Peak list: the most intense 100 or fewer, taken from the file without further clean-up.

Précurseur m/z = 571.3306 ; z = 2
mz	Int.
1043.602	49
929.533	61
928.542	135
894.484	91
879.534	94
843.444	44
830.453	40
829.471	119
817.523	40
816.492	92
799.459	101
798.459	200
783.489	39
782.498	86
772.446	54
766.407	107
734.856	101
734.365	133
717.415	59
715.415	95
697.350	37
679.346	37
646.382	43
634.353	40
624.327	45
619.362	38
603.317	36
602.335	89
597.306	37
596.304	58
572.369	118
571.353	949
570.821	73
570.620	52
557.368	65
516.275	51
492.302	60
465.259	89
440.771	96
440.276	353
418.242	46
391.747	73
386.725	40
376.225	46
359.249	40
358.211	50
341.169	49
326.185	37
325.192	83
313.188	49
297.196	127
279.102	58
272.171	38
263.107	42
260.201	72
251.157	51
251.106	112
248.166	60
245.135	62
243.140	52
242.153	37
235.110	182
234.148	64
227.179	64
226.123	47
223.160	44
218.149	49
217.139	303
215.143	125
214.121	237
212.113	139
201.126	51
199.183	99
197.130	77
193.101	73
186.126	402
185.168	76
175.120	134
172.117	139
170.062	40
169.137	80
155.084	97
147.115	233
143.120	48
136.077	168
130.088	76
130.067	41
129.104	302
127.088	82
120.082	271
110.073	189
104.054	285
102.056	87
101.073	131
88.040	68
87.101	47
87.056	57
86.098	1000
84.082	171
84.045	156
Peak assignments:
m/z 84.045: immonium Q-NH3
m/z 84.082: immonium K-NH3
m/z 86.098: immonium L/I
m/z 87.056: a1
m/z 87.101: immonium L/I M+1
m/z 101.073: immonium Q
m/z 129.104: y1-H2O
m/z 130.088: y1-NH3
m/z 147.115: y1
m/z 186.126: a2
m/z 214.121: b2
m/z 248.166: y2
m/z 313.188: b3
m/z 358.211: y3-H2O
m/z 376.225: y3
m/z 386.725: y6++
m/z 772.446: y6
m/z 829.471: y7
m/z 894.484: b8
m/z 928.542: y8
Call: NVVGPWIQTK, fair, 75%
Measured neutral mass: 1140.647 Da

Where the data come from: Sample from Homo sapiens. The sample: strain: HK-2; material: cells; treatment: sodium oxalate. Protease: trypsin. Recorded with HCD fragmentation (instrument: Q Exactive).